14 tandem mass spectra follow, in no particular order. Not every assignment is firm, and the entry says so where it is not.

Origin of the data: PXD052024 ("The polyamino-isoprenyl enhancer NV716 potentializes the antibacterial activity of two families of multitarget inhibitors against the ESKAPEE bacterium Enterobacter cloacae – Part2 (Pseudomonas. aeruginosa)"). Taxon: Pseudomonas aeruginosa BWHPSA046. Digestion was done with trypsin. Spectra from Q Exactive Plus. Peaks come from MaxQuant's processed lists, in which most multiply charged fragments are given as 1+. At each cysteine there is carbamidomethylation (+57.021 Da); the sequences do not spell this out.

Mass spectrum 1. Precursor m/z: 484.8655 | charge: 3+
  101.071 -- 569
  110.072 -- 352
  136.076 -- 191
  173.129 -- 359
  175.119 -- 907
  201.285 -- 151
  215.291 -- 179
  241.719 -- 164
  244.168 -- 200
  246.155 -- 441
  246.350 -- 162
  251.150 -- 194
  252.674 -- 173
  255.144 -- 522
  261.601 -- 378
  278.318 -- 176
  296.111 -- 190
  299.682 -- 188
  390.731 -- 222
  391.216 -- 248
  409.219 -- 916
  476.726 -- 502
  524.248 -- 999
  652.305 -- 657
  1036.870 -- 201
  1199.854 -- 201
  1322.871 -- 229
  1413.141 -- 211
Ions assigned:
101.071	immonium Q
110.072	immonium H
136.076	immonium Y
175.119	y1
246.155	y2
409.219	y3
524.248	y4
652.305	y5
Putative peptide: M(+15.99)AHDDSQQDYAR
Confidence in the match: strong
Other candidates: none in contention

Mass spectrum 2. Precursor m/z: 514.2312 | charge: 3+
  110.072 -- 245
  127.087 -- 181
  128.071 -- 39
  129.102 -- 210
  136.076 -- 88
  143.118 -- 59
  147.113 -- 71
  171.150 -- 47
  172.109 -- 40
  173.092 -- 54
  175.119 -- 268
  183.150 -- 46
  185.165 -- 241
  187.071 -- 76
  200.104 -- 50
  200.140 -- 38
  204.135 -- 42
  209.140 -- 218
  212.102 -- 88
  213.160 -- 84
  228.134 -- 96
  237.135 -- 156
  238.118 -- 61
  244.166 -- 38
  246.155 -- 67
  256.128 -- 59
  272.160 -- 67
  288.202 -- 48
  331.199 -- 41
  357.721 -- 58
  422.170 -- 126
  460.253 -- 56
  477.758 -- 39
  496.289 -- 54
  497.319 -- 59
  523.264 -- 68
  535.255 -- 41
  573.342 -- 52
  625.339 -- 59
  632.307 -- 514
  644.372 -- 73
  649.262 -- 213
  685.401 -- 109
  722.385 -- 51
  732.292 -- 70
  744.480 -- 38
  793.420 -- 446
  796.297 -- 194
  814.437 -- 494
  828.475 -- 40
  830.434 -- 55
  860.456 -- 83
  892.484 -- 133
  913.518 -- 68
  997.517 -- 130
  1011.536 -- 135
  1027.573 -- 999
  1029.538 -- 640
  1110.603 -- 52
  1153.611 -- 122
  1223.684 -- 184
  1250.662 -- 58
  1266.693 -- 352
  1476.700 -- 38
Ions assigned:
129.102	y1-H2O
147.113	y1
422.170	y3
535.255	y4
632.307	y5
649.262	b5
796.297	b6
Putative peptide: M(+15.99)RTEDM(+15.99)LPICDK
Confidence in the match: strong
Other candidates: none in contention

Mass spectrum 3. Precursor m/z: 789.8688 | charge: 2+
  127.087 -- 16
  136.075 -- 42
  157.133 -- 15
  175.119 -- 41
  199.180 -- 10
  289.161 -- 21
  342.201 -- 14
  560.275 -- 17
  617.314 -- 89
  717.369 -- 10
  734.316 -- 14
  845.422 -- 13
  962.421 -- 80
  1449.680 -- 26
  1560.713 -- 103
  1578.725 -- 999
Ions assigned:
175.119	y1
617.314	y4
734.316	b6
845.422	y6
962.421	b8
1449.680	y11
1578.725	prec
Putative peptide: EAFRDDLDWQQR
Confidence in the match: strong
Other candidates: none in contention

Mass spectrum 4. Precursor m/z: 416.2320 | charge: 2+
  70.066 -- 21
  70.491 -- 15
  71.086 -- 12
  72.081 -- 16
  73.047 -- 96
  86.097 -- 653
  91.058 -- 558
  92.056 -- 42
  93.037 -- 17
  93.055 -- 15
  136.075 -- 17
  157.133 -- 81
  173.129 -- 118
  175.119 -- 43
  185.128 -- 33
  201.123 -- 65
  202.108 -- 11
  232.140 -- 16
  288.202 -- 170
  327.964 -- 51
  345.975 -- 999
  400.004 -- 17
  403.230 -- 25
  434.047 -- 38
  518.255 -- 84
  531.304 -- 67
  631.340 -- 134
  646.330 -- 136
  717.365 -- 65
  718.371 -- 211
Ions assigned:
86.097	immonium L/I
173.129	a2
175.119	y1
201.123	b2
288.202	y2
403.230	y3
518.255	y4
631.340	y5
718.371	y6
Putative peptide: LSIDDLR
Confidence in the match: strong
Other candidates: LSLDDLR (very weak)
Leucine and isoleucine cannot be told apart here.

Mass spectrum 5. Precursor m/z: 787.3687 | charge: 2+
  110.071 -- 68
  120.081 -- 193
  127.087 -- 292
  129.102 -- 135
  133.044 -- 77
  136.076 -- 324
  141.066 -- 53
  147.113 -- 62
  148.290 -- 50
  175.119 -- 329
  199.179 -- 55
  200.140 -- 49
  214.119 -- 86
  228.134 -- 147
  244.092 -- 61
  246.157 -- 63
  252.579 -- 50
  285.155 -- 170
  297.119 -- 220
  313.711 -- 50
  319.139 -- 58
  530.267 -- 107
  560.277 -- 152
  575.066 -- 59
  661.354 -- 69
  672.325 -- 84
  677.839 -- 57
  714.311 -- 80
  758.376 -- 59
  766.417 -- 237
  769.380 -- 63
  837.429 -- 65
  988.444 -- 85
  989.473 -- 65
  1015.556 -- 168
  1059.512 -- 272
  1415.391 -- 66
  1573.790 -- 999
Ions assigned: no ion series assigned
Putative peptide: no reliable match

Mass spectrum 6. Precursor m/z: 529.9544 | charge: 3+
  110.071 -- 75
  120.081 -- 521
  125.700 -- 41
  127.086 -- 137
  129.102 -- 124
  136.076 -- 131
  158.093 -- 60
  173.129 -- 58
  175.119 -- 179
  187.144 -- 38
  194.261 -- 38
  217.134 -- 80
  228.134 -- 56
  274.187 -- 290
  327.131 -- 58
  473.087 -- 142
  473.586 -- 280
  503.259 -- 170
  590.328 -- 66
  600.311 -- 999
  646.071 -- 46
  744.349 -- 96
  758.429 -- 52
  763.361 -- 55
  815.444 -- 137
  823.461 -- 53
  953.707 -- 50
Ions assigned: no ion series assigned
Putative peptide: unassigned

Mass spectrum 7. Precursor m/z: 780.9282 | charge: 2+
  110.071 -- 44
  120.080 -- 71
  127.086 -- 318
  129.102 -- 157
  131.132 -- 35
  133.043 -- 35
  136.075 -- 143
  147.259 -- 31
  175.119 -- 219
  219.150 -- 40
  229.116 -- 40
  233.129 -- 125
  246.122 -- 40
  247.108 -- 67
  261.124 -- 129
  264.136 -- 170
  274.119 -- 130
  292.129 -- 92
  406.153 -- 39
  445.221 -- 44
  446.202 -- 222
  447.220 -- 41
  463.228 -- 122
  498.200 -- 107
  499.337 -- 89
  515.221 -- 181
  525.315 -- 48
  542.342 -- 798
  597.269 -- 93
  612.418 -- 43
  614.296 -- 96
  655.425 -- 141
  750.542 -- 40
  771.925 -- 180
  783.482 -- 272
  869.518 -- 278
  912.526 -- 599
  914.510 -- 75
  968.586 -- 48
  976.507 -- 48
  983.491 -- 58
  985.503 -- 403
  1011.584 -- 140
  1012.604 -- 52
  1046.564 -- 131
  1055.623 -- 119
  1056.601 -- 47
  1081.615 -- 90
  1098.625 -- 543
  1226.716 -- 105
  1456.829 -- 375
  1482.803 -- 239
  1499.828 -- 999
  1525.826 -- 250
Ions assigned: no ion series assigned
Putative peptide: not identified

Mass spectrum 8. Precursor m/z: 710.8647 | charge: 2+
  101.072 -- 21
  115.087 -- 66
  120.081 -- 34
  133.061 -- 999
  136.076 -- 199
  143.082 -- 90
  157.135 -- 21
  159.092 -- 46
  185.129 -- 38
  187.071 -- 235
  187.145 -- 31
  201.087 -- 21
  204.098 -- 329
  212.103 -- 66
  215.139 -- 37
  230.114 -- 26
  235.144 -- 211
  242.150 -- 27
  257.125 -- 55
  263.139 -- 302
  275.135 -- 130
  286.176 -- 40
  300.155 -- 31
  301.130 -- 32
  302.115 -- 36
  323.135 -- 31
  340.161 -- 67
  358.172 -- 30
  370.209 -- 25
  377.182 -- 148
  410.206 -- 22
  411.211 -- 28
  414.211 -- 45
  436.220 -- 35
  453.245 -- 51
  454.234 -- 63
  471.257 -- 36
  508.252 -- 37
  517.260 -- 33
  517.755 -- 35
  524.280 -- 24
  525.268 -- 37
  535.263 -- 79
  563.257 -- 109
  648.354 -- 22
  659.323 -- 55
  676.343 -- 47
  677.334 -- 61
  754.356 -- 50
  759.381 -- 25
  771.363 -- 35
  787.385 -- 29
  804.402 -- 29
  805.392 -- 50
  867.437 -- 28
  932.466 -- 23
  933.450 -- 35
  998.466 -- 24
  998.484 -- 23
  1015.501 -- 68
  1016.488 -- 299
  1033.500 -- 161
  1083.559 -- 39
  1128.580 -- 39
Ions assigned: no ion series assigned
Putative peptide: no confident match

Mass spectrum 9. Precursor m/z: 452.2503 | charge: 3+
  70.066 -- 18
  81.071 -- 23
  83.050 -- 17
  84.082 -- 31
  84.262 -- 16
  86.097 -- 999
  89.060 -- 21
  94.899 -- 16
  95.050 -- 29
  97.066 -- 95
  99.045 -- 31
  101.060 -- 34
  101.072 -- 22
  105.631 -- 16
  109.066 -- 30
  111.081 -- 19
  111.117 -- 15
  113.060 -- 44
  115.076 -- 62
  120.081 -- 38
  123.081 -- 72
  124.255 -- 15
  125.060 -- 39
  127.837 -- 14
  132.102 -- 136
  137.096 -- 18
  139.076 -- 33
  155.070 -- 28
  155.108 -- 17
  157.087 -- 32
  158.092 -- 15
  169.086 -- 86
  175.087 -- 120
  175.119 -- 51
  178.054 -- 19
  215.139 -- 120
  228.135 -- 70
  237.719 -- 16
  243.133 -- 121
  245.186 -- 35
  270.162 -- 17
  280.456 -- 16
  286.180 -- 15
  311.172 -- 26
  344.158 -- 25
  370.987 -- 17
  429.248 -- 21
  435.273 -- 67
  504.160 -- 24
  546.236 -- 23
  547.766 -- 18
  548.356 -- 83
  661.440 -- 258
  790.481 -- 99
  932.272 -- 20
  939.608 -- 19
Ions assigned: no ion series assigned
Putative peptide: no peptide assigned

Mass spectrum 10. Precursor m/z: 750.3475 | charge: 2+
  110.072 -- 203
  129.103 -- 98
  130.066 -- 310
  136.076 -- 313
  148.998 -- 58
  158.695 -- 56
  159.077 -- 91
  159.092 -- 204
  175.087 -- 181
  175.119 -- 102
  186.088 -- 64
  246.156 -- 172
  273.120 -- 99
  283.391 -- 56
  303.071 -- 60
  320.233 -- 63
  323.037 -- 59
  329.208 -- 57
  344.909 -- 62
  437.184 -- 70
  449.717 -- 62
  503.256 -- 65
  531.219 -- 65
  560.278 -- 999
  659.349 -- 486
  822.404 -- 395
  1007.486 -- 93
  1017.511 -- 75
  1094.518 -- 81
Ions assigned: no ion series assigned
Putative peptide: unknown

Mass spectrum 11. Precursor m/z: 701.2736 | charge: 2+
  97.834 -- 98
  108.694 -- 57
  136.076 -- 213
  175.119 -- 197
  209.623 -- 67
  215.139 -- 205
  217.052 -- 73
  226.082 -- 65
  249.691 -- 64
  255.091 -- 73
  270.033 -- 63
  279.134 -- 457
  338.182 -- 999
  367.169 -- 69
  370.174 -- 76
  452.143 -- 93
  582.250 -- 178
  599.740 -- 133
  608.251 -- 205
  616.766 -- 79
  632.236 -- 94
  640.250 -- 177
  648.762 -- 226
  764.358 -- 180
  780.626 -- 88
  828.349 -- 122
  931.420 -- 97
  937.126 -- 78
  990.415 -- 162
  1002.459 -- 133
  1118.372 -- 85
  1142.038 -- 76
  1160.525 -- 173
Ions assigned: no ion series assigned
Putative peptide: unassigned

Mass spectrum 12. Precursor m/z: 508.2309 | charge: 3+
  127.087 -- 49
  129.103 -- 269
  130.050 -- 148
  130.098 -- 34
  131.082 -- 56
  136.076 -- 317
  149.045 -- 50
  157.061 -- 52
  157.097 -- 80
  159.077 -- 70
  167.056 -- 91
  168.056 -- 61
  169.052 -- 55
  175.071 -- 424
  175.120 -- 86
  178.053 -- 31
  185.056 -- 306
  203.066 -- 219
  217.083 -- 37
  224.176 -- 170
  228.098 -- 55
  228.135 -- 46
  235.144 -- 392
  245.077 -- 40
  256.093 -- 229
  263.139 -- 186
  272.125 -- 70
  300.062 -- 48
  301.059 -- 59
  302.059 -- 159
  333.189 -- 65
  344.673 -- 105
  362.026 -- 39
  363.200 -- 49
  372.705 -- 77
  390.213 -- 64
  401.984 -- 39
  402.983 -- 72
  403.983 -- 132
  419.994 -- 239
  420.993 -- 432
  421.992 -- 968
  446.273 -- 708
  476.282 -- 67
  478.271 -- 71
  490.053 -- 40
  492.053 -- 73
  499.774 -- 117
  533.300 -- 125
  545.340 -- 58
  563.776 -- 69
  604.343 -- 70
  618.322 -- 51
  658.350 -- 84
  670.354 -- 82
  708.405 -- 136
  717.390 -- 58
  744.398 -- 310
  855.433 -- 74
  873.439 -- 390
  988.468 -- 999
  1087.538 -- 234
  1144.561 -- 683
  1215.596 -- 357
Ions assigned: no ion series assigned
Putative peptide: unassigned

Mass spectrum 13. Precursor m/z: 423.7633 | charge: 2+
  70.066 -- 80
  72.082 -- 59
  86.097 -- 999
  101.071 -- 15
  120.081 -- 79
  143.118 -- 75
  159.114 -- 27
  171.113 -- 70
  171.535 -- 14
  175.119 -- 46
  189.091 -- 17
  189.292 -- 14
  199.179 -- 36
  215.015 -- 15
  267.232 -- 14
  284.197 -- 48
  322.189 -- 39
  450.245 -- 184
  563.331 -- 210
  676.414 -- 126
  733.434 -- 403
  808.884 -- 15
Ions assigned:
86.097	immonium L/I
101.071	immonium Q
120.081	immonium F
143.118	a2
171.113	b2
175.119	y1
284.197	b3
322.189	y2
450.245	y3
563.331	y4
676.414	y5
733.434	y6
Putative peptide: LGLIQFR
Confidence in the match: strong
Other candidates: none in contention

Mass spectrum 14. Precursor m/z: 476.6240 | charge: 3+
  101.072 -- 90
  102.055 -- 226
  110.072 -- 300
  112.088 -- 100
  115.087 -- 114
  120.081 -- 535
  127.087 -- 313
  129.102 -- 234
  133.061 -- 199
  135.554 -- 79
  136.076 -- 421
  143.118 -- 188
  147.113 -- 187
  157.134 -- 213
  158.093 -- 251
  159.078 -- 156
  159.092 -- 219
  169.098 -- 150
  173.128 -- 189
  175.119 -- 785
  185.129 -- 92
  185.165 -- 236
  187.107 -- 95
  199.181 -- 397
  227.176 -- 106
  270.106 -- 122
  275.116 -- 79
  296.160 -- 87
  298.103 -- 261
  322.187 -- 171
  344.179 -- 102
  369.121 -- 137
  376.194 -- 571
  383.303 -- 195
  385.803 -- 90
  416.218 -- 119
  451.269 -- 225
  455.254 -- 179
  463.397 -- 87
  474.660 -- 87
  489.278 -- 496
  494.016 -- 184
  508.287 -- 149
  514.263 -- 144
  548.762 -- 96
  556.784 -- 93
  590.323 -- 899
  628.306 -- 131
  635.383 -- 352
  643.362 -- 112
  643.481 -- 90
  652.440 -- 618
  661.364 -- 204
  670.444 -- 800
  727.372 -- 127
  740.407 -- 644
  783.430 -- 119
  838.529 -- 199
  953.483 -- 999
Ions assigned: no ion series assigned
Putative peptide: no confident match